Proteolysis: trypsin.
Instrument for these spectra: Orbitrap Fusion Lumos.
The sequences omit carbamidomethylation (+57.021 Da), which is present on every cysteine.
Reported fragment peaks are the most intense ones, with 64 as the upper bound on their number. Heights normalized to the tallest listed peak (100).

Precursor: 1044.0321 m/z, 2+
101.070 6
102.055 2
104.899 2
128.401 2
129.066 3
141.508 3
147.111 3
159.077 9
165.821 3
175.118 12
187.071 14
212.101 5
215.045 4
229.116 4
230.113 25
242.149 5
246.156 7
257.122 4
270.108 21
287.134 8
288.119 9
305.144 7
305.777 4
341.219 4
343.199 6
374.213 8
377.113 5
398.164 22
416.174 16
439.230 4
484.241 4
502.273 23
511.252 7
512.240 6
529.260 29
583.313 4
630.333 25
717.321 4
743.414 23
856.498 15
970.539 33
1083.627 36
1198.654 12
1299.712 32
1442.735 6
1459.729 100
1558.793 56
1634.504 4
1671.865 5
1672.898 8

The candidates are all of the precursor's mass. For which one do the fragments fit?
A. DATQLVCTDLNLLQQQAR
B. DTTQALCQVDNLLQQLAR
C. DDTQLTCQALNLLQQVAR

A. Matched b and y ions stand at 18 for A, 2 for B and 2 for C.

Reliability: 99%
Fragment ions: 101.070 = Q immonium, 159.077 = a2, 175.118 = y1, 187.071 = b2, 212.101 = internal TQ-H2O, 229.116 = internal DL, 230.113 = internal TQ, 242.149 = internal QL, 246.156 = y2, 257.122 = internal QQ, 270.108 = b3-H2O, 288.119 = b3, 341.219 = internal QLV, 343.199 = internal TQL, 374.213 = y3, 377.113 = internal CTD, 398.164 = b4-H2O, 416.174 = b4, 502.273 = y4, 511.252 = b5-H2O, 512.240 = b5-NH3, 529.260 = b5, 630.333 = y5, 743.414 = y6, 856.498 = y7, 970.539 = y8, 1083.627 = y9, 1198.654 = y10, 1299.712 = y11, 1459.729 = y12, 1558.793 = y13, 1671.865 = y14